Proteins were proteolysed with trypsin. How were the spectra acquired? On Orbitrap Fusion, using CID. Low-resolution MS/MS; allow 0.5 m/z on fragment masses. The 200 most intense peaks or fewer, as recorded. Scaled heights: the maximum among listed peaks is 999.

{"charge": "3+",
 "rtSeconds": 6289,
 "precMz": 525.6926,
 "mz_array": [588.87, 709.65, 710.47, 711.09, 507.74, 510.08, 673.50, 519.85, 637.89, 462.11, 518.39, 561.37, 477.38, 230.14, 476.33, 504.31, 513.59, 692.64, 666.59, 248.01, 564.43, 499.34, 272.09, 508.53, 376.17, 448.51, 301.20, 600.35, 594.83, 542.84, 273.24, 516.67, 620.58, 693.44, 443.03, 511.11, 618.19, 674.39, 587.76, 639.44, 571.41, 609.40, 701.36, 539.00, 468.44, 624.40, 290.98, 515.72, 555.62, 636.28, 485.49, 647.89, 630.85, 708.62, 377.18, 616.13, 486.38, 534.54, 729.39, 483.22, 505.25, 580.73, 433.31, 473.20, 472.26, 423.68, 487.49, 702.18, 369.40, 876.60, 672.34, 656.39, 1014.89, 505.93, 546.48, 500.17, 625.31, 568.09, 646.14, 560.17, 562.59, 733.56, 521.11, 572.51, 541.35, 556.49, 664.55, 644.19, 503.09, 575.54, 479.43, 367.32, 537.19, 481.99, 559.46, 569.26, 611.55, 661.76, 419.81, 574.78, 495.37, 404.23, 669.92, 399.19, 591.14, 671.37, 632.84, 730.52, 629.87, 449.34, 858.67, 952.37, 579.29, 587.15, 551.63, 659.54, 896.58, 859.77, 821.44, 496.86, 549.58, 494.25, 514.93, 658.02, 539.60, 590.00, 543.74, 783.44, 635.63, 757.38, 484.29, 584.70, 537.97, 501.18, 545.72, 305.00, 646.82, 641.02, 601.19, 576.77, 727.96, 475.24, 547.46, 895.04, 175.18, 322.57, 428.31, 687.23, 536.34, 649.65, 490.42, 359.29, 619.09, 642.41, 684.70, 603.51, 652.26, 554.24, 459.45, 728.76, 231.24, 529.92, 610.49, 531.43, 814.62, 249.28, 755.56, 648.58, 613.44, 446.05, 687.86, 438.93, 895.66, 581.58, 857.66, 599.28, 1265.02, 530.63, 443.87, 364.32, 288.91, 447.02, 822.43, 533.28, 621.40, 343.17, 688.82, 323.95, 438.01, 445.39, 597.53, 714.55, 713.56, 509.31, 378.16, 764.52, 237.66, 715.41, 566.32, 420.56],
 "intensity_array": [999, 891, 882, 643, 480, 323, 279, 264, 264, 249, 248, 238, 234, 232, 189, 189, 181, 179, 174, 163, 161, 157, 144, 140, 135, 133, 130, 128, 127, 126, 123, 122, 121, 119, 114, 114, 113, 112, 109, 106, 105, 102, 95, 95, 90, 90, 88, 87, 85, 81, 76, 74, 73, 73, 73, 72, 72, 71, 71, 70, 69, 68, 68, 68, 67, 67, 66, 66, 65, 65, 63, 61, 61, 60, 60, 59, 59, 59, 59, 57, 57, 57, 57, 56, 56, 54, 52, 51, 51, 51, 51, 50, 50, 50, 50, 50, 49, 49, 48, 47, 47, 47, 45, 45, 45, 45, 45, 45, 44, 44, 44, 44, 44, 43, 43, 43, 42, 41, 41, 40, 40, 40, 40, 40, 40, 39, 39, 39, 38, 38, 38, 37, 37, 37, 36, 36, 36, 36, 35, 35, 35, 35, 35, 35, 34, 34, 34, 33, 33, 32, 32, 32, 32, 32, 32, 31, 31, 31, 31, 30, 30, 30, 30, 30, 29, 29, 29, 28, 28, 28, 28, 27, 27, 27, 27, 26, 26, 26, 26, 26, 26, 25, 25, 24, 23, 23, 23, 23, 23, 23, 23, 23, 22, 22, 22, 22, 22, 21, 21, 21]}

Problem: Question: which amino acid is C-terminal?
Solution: Lysine, symbol K.

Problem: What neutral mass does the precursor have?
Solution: Result 1574.056 Da; calc: (m/z − 1.00728) × 3.

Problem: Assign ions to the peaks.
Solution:
301.20,b1
376.17,y1
507.74,y5^2+
519.85,p-H2O^3+
561.37,b3
564.43,y6^2+
600.35,b7^2+
637.89,y7^2+
729.39,b5
733.56,y2

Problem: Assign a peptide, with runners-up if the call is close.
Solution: (tmt)-AFLPALK(tmt)K(tmt)
Estimated probability: 99%

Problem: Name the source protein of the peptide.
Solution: Protein 4.2 (EPB42, P16452), residues 51 to 58.

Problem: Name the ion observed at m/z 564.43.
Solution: Peak m/z 564.43 -> y6^2+: the last 6 residues (LPALKK), charge 2+.

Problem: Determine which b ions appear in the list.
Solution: b1, b3, b5 and b7.